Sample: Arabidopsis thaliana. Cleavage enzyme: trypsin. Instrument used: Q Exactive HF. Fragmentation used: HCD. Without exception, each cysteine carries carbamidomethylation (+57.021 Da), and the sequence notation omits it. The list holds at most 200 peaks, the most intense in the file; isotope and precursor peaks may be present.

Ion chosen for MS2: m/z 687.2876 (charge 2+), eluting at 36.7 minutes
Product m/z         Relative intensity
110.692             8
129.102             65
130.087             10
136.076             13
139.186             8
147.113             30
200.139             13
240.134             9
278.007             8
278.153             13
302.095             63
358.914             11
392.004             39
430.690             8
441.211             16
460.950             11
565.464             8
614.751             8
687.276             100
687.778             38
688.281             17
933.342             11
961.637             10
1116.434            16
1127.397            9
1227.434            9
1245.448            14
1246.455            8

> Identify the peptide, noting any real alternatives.
KEESDDNDYMK
How sure: highly likely, 90%

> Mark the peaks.
  129.102 y1-H2O
  130.087 y1-NH3
  136.076 Imm-Y
  147.113 y1
  240.134 b2-H2O
  278.153 y2
  441.211 y3
  687.276 precursor²⁺
  687.778 precursor²⁺ isotope
  688.281 precursor²⁺ 2nd isotope
  933.342 b8
  1116.434 y9
  1227.434 b10
  1245.448 y10
  1246.455 y10 isotope

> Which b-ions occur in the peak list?
b8 and b10.